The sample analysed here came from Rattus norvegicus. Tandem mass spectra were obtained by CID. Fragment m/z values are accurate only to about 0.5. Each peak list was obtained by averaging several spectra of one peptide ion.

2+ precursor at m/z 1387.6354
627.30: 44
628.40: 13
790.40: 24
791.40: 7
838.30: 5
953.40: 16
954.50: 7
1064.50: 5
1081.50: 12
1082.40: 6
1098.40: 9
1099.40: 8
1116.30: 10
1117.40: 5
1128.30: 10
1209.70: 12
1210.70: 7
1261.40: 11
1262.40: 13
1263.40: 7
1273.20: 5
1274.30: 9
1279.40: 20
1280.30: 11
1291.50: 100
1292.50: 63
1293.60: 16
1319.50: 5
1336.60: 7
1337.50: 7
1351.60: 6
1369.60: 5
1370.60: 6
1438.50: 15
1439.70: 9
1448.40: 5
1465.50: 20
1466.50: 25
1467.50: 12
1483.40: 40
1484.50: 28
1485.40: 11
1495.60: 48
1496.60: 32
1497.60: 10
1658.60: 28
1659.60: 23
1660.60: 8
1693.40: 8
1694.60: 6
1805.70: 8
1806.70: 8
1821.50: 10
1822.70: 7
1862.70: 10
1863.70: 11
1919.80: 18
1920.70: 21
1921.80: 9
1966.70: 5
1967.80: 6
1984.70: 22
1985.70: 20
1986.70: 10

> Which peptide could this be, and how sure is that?
NIEYFGMGGFYGFPLQYYPYYGK
Estimated probability: 0.99

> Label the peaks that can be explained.
mz,ion
1291.50,y10
1292.50,y10 M+1
1495.60,y12
627.30,y5
1483.40,b13
1496.60,y12 M+1
1484.50,b13 M+1
1658.60,y13
1466.50,b13-NH3
790.40,y6
1659.60,y13 M+1
1984.70,b17
1920.70,y16 M+1
1279.40,b11
1465.50,b13-H2O
1985.70,b17 M+1
1919.80,y16
953.40,y7
1438.50,y11
1262.40,b11-NH3
628.40,y5 M+1
1467.50,b13-NH3 M+1
1081.50,y8
1209.70,y20²⁺
1280.30,b11 M+1
1261.40,b11-H2O
1863.70,y15 M+1
1128.30,y19²⁺
1116.30,b10
1821.50,b16
1862.70,y15
1439.70,y11 M+1
1274.30,y21²⁺ or y10-NH3
1098.40,b10-H2O
1805.70,y14
1806.70,y14 M+1
1822.70,b16 M+1
1336.60,b12
1263.40,b11-NH3 M+1
791.40,y6 M+1
1337.50,b12 M+1
954.50,y7 M+1
1082.40,y8 M+1
1319.50,b12-NH3
1117.40,b10 M+1
838.30,b7-NH3
1064.50,y8-NH3
1966.70,b17-H2O

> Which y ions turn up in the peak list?
y5, y6, y7, y8, y10, y11, y12, y13, y14, y15, y16, y19 and y20.